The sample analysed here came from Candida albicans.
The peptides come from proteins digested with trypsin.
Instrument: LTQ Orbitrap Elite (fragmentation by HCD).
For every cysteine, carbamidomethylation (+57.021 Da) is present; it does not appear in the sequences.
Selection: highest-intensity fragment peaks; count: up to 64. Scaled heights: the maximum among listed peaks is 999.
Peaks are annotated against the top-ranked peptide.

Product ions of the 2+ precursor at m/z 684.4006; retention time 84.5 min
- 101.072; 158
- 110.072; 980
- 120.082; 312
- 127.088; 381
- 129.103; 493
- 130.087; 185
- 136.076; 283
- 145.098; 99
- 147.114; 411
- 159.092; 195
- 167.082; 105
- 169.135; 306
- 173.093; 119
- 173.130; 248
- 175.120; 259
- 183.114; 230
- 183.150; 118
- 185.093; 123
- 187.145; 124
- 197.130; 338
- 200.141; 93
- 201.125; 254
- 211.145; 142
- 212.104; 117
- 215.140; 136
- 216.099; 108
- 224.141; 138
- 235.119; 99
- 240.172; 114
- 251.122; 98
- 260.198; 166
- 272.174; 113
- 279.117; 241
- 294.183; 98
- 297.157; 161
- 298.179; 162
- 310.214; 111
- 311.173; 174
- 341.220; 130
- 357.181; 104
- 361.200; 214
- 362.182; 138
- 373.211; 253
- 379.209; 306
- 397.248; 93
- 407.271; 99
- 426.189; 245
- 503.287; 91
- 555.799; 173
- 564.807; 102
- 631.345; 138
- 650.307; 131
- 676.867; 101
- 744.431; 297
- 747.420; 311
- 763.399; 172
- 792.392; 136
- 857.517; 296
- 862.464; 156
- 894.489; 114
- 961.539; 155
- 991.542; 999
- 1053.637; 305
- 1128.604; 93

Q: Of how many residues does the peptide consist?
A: 12 residues.

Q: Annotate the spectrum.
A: [(147.114, "y1 +K"), (503.287, "y4 +DLQ"), (631.345, "y5 +Q"), (744.431, "y6 +L"), (857.517, "y7 +I"), (1053.637, "y9 +PV"), (201.125, "b2 +VT"), (129.103, "y1-H2O"), (130.087, "y1-NH3"), (183.114, "b2-H2O"), (297.157, "b3-H2O"), (173.130, "a2"), (101.072, "imm. Q")]

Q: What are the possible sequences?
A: VTNPVILQDLQK
Assignment confidence: secure